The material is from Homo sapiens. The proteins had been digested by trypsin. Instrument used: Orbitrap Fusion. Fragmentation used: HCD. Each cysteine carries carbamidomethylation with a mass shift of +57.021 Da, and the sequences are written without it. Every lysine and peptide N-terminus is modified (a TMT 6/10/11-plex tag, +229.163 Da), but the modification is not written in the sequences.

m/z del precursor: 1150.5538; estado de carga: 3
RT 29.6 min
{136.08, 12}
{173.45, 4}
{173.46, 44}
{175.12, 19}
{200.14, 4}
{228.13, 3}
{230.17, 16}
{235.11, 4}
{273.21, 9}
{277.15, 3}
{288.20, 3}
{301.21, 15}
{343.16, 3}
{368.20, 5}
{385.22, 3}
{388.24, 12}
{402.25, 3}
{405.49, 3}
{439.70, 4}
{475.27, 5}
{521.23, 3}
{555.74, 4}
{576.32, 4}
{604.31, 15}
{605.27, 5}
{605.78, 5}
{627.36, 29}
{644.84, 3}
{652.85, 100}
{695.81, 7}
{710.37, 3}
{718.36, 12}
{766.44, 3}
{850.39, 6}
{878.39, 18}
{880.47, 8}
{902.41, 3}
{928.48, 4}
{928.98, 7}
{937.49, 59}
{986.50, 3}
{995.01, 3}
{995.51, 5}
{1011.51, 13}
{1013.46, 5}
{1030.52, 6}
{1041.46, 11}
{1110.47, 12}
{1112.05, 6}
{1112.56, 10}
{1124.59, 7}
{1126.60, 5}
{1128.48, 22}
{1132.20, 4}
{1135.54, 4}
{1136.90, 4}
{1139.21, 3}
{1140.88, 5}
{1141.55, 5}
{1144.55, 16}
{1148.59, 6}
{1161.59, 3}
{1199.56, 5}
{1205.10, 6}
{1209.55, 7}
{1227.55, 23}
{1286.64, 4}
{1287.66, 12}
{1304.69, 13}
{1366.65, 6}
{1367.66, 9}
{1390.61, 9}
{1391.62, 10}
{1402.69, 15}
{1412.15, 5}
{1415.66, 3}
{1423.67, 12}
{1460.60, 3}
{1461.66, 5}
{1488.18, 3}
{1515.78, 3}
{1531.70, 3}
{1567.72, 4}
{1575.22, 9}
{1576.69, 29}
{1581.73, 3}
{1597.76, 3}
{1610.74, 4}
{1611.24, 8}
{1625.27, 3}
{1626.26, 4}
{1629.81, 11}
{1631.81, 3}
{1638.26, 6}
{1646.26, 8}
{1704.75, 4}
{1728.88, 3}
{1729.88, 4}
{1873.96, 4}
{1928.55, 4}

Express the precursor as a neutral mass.
3448.640 Da, obtained as 3 × (m/z − 1.00728).

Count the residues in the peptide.
The peptide has 27 residues.

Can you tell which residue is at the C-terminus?
Arginine, symbol R.

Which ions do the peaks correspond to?
136.08: Y immonium | 175.12: y1 | 200.14: int. QV-CO | 228.13: int. QV | 230.17: whole tag | 235.11: int. YA | 273.21: a1 | 277.15: int. YL | 288.20: y2 | 301.21: b1 | 343.16: int. DQV | 385.22: y3-NH3 | 388.24: b2 | 402.25: y3 | 475.27: b3 | 576.32: a4 | 604.31: b4 | 627.36: y5 | 652.85: y10²⁺ | 710.37: y11²⁺ | 718.36: b5 | 766.44: y6-NH3 | 850.39: a6 | 878.39: b6 | 880.47: y7-NH3 | 928.48: y15-H2O²⁺ | 928.98: y15-NH3²⁺ | 937.49: y15²⁺ | 986.50: y16-NH3²⁺ | 995.01: y16²⁺ | 995.51: y16²⁺ isotope | 1011.51: y8-NH3 | 1013.46: a7 | 1030.52: y17²⁺ | 1041.46: b7 | 1110.47: b8-H2O | 1112.05: y18²⁺ | 1112.56: y18²⁺ isotope | 1124.59: y9-NH3 | 1128.48: b8 | 1144.55: prec-H2O³⁺ | 1161.59: y19²⁺ | 1199.56: a9 | 1205.10: y20²⁺ | 1209.55: b9-H2O | 1227.55: b9 | 1286.64: y21²⁺ | 1287.66: y10-NH3 | 1304.69: y10 | 1366.65: y22²⁺ | 1390.61: b10 | 1391.62: b10 isotope | 1402.69: y11-NH3 | 1412.15: b22²⁺ | 1423.67: y23²⁺ | 1461.66: b11 | 1488.18: y24²⁺ | 1515.78: y12-NH3 | 1531.70: y25²⁺ | 1575.22: y26²⁺ | 1576.69: b12 | 1581.73: b25²⁺ | 1629.81: y13-NH3 | 1638.26: b26²⁺ | 1704.75: b13 | 1728.88: y14-NH3 | 1729.88: y14-NH3 isotope | 1873.96: y15

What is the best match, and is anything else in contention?
- ASSENCYSVYADQVNIDYLMNRPQNLR (confident, 99%)

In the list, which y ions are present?
y1, y2, y3, y5, y10, y11, y15, y16, y17, y18, y19, y20, y21, y22, y23, y24, y25 and y26.

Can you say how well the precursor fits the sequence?
The expected m/z is 1150.5520, making the error +1.5 ppm.

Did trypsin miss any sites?
None present.

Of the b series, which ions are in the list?
b1, b2, b3, b4, b5, b6, b7, b8, b9, b10, b11, b12, b13, b22, b25 and b26.